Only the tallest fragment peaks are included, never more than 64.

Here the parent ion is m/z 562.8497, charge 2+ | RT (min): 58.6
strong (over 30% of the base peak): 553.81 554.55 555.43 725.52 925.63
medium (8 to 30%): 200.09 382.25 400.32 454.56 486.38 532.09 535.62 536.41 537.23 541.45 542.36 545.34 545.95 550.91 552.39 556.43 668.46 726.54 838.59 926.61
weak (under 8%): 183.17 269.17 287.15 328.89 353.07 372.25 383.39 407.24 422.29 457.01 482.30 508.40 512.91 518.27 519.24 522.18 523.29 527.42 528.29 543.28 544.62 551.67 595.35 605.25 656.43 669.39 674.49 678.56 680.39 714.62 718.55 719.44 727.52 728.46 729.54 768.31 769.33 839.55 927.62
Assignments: y5 = 555.43 | y6 +L = 668.46 | y7 +G = 725.52 | y8 +L = 838.59 | y9 +S = 925.63 | y10++ +Q = 527.42 | b2 +AQ = 200.09 | b3 +S = 287.15 | b4 +L = 400.32 | y9-H2O++ = 454.56 | b2-NH3 = 183.17 | b3-H2O = 269.17 | b4-H2O = 382.25 | b6-H2O = 552.39 | a4 = 372.25 | p-H2O++ = 553.81 | b4-H2O isotope = 383.39 | y5 isotope = 556.43 | y6 isotope = 669.39 | y7 isotope = 726.54 | y8 isotope = 839.55 | y9 isotope = 926.61
Assignment: AQSLGLPVLAR
Match probability: 0.99
Not ruled out: -
Error: +12.0 ppm
Backbone bonds with an ion: 6 of 10
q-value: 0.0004
Order not fixed by the main ion series: P7-R11

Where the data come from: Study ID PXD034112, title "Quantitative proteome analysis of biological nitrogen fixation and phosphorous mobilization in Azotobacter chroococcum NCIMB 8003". Label-free quantitative proteomics of the free-living diazotroph Azotobacter chroococcum grown under nitrogen-fixing (diazotrophic) and/or phosphorus-mobilizing conditions. Cells were sampled at matched growth and consumption rates to compare proteome changes between conditions. The dataset was later reanalysed to test how statistical methods affect functional enrichment. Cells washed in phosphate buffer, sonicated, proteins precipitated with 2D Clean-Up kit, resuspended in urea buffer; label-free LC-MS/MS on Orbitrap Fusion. Conditions of this sample: organism: Azotobacter chroococcum; strain: NCIMB 8003; material: cells. Digestion of the proteins employed trypsin. Data were collected with CID fragmentation on Orbitrap Fusion. Fragment tolerance: 0.5 m/z.